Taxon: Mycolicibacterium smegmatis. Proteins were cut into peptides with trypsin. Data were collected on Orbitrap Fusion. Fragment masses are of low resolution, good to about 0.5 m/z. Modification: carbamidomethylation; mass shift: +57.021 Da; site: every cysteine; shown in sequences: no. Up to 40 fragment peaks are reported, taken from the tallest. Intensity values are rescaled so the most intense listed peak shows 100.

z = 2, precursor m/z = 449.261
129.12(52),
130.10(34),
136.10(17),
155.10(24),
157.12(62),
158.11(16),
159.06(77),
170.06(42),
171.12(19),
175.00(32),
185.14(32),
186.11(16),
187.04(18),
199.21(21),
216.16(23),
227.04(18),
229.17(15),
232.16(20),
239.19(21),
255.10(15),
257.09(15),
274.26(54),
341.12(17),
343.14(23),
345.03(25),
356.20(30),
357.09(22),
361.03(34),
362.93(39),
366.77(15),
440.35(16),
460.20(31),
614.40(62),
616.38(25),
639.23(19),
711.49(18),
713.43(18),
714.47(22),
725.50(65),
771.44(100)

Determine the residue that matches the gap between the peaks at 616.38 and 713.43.
It works out to 97.05, which fits proline (P) (residue mass 97.05).

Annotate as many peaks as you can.
  175.00 y(1)
  274.26 y(2)
  460.20 y(4)
  616.38 y(6)
  713.43 y(7)
  185.14 b(2)
  257.09 y(2)-NH3
  157.12 a(2) or y(1)-H2O
  440.35 precursor-H2O²⁺

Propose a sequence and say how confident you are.
ALPGVADVR, probability 0.99

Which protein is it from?
Adenosylmethionine-8-amino-7-oxononanoate aminotransferase (bioA, I7FDI4), residues 359 to 367.